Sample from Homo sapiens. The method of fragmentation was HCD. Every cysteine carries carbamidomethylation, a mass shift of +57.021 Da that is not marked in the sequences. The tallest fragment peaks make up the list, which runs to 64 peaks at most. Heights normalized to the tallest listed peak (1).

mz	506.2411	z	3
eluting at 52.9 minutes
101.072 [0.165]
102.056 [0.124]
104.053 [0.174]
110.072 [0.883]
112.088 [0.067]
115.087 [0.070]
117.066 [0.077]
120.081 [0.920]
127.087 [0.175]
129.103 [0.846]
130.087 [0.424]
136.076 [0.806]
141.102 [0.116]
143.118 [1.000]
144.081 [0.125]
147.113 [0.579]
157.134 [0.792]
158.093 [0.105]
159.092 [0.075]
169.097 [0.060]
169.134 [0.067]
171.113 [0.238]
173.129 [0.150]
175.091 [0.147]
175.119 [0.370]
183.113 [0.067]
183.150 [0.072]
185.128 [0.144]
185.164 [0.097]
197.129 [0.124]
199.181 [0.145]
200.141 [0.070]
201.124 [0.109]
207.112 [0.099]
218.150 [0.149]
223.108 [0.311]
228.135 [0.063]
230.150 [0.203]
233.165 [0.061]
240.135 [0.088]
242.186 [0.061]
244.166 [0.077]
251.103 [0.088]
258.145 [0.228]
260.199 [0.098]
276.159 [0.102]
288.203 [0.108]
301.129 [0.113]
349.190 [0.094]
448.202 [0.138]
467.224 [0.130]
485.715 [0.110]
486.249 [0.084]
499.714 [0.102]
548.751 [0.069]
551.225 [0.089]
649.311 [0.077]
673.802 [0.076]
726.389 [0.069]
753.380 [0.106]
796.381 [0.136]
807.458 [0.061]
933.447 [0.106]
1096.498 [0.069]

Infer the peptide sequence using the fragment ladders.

The uncharged mass of the precursor at m/z 506.2411 (3+) is 1515.701 Da.

Series: y; read from: C-terminus; start: water plus a proton (19.018):
y1 147.113: +128.095 = K
y2 218.150: +71.037 = A
y3 349.190: +131.040 = M
y4 486.249: +137.059 = H
y5 649.311: +163.062 = Y
y6 796.381: +147.070 = F
y7 933.447: +137.066 = H
y8 1096.498: +163.051 = Y
MH+ - last y ion: 420.21 = unidentified residues

The b ladder begins at 1.007 (a proton) and is read from the N-terminus:
b2 171.113: +170.106 = a gap that could be A + V, or G + L/I
b3 258.145: +87.032 = S

Joining the ladders at b 258.145 and y 1096.498: 163.07 = Y

Together the steps give [170.106]SYYHFYHMAK, with each open stretch written as its mass.

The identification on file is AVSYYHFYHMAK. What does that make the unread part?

AV weighs 170.106, for the gap of 170.106.
Total: 1515.697 Da calculated, 1515.701 Da from the precursor.

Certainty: confident
Assignments: y1 = 147.113, y2 = 218.150, y3 = 349.190, y4 = 486.249, y5 = 649.311, y6 = 796.381, y7 = 933.447, y7++ = 467.224, y8 = 1096.498, y8++ = 548.751, y10++ = 673.802, b2 = 171.113, b3 = 258.145, y1-H2O = 129.103, y1-NH3 = 130.087, y2-H2O = 200.141, y2-NH3 = 201.124, b3-H2O = 240.135, a2 = 143.118, a3 = 230.150, int. SY-CO = 223.108, int. SY = 251.103, int. YH = 301.129, int. SYYH = 551.225, imm M = 104.053, imm H = 110.072, imm F = 120.081, imm Y = 136.076